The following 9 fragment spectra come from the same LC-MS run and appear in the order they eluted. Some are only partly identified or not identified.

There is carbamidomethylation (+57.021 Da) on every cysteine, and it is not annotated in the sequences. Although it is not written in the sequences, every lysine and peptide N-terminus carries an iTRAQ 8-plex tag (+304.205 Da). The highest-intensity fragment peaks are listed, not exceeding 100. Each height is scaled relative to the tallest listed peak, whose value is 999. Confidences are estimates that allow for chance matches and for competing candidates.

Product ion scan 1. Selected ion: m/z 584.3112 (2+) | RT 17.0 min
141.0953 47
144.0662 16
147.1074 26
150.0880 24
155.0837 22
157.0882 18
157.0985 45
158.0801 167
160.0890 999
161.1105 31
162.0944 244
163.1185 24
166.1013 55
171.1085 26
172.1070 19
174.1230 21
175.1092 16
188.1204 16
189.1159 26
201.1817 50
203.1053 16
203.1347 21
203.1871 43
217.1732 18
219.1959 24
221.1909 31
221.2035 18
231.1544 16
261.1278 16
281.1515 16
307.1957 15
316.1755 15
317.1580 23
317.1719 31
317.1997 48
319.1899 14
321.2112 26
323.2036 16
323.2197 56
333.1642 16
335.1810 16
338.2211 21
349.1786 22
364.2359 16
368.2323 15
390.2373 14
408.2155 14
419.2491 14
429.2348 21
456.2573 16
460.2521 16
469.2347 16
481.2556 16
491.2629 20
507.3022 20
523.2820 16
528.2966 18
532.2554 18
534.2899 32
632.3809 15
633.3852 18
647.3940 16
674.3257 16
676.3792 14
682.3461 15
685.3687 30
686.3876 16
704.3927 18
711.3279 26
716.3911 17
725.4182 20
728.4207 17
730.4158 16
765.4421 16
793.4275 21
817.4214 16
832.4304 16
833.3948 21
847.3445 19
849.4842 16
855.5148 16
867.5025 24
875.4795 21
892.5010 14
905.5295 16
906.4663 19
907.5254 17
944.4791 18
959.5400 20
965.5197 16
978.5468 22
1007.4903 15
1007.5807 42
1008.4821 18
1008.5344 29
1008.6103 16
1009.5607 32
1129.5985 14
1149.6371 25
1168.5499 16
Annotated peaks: nothing assigned
Possible identities: unidentified

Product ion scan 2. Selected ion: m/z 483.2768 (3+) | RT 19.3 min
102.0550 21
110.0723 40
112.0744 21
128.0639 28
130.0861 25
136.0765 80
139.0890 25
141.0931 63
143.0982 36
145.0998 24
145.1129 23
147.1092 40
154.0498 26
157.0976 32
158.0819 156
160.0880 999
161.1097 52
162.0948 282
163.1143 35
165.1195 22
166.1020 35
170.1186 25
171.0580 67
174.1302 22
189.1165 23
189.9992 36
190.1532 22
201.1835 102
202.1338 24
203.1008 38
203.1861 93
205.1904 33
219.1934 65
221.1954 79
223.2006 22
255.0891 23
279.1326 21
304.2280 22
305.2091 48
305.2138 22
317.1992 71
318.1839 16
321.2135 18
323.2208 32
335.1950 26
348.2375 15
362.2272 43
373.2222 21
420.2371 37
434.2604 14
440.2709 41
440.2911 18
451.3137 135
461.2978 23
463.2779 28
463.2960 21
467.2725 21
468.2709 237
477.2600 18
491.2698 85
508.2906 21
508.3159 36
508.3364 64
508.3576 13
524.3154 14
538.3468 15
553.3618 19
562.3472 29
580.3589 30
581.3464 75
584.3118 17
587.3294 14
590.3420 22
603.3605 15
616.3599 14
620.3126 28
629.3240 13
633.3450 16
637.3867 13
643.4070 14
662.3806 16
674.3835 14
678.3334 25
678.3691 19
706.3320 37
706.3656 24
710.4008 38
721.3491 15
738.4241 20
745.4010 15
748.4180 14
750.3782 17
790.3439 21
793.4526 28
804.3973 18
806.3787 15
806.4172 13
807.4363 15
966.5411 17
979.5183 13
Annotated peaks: nothing assigned
Possible identities: unassigned

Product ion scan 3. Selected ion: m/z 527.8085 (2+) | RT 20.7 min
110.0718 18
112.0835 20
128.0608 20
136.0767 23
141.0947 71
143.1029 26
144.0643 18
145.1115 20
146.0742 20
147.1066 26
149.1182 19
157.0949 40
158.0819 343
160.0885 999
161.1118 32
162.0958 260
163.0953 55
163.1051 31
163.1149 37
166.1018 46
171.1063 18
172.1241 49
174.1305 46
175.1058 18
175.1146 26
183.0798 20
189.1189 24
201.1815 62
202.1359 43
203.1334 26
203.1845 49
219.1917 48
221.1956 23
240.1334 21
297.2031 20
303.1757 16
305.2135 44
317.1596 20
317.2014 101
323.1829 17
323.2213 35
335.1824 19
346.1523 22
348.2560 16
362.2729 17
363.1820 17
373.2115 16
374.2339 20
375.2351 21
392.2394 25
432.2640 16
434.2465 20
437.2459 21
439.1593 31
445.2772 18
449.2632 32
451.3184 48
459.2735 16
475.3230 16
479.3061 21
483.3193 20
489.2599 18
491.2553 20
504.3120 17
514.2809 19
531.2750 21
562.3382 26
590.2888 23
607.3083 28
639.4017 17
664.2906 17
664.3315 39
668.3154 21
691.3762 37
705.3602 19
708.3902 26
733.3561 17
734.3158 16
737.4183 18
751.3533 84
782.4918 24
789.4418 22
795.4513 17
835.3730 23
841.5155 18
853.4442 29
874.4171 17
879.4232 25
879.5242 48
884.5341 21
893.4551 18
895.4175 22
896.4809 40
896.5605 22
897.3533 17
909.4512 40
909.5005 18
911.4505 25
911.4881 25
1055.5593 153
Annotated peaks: y3 +GAR (303.1757), y4 +R (459.2735), b1 +S (392.2394), b2 +G (449.2632), intact tag (305.2135)
Possible identities:
1. SGFRGAR 25%

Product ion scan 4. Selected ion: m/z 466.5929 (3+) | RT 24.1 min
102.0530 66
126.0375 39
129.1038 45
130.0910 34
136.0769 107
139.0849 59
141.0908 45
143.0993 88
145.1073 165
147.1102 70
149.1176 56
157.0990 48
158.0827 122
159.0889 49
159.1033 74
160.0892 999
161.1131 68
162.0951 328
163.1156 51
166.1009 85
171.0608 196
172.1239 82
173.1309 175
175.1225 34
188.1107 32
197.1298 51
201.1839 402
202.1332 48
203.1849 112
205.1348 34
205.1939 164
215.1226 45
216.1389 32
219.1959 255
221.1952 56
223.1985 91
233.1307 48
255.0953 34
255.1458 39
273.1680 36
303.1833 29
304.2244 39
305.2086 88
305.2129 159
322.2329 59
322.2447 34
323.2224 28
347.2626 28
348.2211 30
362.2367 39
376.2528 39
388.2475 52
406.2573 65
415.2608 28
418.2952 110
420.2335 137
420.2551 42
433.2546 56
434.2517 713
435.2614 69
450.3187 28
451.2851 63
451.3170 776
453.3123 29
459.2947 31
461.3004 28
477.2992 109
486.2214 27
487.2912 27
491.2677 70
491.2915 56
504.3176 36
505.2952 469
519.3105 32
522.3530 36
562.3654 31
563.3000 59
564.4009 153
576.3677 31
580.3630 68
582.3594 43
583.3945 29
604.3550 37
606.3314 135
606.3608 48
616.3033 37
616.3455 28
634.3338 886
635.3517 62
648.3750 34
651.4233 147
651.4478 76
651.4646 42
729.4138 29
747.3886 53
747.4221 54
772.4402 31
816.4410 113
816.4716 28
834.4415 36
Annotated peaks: nothing assigned
Possible identities: not identified

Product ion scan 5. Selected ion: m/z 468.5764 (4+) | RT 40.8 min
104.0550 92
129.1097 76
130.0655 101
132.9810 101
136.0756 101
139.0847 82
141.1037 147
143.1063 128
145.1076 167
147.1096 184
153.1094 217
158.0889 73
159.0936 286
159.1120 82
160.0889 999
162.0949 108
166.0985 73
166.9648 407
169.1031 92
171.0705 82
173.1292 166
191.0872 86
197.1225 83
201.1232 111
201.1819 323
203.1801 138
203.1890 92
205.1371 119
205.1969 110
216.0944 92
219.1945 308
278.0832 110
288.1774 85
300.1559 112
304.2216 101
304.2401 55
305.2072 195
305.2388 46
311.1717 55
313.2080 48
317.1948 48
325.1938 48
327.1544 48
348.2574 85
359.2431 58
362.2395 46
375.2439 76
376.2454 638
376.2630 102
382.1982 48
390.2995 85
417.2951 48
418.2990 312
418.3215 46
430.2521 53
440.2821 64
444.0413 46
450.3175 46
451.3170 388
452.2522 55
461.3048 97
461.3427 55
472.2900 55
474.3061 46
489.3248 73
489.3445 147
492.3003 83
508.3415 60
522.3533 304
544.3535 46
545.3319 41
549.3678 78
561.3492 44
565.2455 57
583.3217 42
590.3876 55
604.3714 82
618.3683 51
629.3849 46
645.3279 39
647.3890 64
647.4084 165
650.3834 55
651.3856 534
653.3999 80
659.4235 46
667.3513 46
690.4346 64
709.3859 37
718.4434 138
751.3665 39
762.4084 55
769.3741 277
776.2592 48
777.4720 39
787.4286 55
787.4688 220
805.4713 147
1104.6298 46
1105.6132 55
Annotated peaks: nothing assigned
Possible identities: unassigned

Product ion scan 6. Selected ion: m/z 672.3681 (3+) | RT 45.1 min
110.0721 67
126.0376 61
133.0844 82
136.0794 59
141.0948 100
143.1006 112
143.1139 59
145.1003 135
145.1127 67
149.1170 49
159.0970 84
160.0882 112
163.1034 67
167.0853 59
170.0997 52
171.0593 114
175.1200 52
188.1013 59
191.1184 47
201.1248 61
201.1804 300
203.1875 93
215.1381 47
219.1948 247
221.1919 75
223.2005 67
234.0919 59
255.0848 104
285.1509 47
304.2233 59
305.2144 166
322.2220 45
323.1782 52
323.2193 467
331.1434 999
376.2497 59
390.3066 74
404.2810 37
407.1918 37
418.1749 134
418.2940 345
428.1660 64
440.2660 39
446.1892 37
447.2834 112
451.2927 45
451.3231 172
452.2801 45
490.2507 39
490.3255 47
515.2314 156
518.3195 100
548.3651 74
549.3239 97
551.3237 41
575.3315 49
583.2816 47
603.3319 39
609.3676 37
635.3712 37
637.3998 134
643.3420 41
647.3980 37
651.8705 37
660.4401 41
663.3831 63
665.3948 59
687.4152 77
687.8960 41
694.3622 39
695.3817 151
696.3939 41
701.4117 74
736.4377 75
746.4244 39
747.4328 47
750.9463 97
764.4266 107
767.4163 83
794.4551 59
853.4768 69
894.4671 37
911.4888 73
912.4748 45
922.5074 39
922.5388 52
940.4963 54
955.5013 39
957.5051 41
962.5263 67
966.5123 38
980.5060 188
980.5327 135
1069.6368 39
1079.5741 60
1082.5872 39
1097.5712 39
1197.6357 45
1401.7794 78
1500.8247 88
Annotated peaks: nothing assigned
Possible identities: unidentified

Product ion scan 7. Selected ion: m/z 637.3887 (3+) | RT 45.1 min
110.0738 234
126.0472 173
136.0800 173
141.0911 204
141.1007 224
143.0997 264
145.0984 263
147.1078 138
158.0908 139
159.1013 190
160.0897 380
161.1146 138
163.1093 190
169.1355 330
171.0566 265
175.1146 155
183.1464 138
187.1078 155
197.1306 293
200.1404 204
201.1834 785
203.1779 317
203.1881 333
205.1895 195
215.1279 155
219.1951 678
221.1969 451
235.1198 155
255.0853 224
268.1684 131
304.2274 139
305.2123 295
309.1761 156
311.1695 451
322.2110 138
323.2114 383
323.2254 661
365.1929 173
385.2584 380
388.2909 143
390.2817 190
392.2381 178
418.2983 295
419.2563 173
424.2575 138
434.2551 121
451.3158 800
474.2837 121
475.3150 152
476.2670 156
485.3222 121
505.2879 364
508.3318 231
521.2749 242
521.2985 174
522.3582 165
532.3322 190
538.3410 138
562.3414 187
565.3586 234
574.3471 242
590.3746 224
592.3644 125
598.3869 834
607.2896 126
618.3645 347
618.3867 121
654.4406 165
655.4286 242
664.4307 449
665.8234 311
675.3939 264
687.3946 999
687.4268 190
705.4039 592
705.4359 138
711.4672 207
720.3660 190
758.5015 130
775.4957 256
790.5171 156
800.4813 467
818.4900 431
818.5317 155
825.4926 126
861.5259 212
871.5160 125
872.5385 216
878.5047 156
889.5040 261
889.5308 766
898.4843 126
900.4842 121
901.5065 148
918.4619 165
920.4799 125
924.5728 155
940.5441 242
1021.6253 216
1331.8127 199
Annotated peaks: nothing assigned
Possible identities: no confident match

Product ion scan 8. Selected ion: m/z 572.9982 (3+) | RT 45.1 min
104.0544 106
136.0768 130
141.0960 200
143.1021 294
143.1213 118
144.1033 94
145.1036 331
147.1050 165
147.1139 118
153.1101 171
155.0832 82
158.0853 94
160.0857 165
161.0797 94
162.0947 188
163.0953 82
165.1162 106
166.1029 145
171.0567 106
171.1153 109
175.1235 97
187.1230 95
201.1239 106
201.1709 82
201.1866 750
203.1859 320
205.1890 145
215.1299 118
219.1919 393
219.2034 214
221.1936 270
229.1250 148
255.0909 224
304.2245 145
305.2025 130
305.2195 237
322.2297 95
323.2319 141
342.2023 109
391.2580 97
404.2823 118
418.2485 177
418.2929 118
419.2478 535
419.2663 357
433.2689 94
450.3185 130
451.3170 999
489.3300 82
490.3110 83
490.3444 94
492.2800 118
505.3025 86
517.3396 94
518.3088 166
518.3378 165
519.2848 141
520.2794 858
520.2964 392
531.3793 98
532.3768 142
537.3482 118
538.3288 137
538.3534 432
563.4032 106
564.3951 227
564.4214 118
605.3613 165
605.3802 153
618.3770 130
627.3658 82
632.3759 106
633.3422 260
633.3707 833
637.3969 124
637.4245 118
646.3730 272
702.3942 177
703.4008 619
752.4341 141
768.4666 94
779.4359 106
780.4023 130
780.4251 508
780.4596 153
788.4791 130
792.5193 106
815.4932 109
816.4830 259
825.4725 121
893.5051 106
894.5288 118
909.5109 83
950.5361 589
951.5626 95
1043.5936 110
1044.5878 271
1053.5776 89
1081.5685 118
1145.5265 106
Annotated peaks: nothing assigned
Possible identities: not identified

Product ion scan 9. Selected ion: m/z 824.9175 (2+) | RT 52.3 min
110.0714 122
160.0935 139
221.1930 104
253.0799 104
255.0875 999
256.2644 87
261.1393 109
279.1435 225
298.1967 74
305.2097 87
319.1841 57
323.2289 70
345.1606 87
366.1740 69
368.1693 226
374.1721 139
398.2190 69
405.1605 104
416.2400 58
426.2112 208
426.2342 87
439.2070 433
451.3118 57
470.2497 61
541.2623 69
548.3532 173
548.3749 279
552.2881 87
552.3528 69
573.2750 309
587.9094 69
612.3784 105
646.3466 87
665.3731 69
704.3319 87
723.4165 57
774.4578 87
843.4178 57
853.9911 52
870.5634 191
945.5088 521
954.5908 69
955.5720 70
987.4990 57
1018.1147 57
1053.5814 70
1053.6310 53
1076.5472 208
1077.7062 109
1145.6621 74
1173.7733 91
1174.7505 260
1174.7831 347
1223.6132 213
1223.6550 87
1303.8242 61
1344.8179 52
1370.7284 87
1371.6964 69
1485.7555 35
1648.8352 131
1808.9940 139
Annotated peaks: nothing assigned
Possible identities: unidentified

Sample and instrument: Origin (species): Mus musculus. Cell pellets after 24 h inhibitor or DMSO treatment; tryptic digestion, iTRAQ 8-plex labelling, peptide fractionation, LC-MS/MS on TripleTOF 5600, quantification with ProteinPilot. Experimental condition: material: cultured fibroblast cells; time: 24 h treatment; medium: DMEM with 10% fetal bovine serum; mixed in run: normal NIH-3T3 and Ras-transformed NIH-3T3 cells treated with vehicle (DMSO), geldanamycin, PU-H71 or pochoxime A. The protease here was trypsin. Measurements were performed with TripleTOF 5600 as the instrument.